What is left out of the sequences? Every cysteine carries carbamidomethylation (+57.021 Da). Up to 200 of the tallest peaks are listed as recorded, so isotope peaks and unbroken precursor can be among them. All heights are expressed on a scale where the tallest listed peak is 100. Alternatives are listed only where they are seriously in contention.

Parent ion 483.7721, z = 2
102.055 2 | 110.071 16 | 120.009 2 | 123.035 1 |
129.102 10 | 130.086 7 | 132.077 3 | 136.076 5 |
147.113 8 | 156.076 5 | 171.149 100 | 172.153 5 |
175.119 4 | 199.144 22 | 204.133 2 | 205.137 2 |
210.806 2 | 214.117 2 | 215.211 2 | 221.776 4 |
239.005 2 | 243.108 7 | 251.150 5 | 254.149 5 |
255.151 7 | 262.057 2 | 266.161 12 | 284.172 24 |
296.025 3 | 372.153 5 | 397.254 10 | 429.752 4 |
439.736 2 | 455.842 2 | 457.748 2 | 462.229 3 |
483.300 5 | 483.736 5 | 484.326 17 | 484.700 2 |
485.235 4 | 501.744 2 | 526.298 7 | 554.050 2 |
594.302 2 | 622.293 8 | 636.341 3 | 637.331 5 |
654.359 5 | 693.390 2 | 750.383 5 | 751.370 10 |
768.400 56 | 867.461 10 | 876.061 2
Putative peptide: VVNQELHK (confidence 99%)
Modifications: none; Formula: C42H71N13O13; Error: +0.2 ppm; Neutral mass: 965.530 Da; Order not fixed by the main ion series: none
What each peak is:
| m/z | ion |
|---|---|
| 102.06 | imm. E |
| 110.07 | imm. H |
| 129.10 | y1-H2O |
| 130.09 | y1-NH3 |
| 147.11 | y1 |
| 171.15 | a2 |
| 172.15 | a2 isotope |
| 199.14 | b2 |
| 214.12 | internal VN |
| 243.11 | internal NQ |
| 251.15 | internal LH |
| 266.16 | y2-H2O |
| 284.17 | y2 |
| 372.15 | internal NQE |
| 397.25 | y3 |
| 485.24 | internal NQEL |
| 526.30 | y4 |
| 636.34 | y5-H2O |
| 637.33 | y5-NH3 |
| 654.36 | y5 |
| 750.38 | y6-H2O |
| 751.37 | y6-NH3 |
| 768.40 | y6 |
| 867.46 | y7 |

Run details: The protease used was trypsin. Acquisition was done on Orbitrap Fusion. Where isotope peaks gave a fragment's charge, it was converted to its singly charged m/z.